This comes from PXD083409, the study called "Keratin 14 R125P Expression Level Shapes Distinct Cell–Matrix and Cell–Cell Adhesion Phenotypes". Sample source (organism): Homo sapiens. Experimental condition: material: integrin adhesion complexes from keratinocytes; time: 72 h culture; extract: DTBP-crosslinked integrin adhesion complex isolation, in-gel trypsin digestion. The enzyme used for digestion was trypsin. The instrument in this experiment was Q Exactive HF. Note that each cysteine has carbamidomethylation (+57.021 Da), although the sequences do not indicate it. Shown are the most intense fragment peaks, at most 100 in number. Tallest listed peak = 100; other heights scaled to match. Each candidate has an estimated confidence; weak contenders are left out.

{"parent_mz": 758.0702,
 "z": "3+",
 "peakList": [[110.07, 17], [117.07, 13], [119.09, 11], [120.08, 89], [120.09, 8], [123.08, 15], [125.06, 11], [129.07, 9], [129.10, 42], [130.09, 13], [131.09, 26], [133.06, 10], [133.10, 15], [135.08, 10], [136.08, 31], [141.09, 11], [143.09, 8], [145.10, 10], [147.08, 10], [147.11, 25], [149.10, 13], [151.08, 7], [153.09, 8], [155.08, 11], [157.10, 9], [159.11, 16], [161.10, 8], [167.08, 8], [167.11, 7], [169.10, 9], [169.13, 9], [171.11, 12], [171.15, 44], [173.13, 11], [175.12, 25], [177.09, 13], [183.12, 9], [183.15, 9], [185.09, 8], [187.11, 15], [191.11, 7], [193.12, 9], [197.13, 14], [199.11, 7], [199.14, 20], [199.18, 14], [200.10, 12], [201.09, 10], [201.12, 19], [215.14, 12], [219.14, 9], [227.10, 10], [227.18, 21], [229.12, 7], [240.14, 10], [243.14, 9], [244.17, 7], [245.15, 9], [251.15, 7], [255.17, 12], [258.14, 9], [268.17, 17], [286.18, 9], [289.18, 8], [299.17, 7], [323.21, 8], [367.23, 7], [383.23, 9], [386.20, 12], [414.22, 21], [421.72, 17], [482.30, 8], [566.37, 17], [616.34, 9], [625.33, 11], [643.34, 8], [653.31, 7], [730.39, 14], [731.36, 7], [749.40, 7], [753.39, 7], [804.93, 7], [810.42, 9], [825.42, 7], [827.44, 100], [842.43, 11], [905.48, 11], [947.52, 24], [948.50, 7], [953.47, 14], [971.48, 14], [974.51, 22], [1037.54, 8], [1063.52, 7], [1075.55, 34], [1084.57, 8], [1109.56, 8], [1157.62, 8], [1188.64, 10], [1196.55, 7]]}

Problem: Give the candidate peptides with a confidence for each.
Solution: QASVSGIQAELLTFPNSSPGLR - 99%

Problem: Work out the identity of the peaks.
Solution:
827.44 y8
120.08 Imm-F
1075.55 y10
175.12 y1
974.51 y9
414.22 y8++
268.17 int PGL
953.47 b10-H2O
730.39 y7
971.48 b10
386.20 b4
200.10 b2
842.43 b9
625.33 b7-H2O
240.14 int ASV-H2O
1188.64 y11
810.42 y8-NH3
616.34 y6
258.14 int ASV
1084.57 b11
643.34 b7
299.17 int GIQ
753.39 b8-H2O
825.42 b9-NH3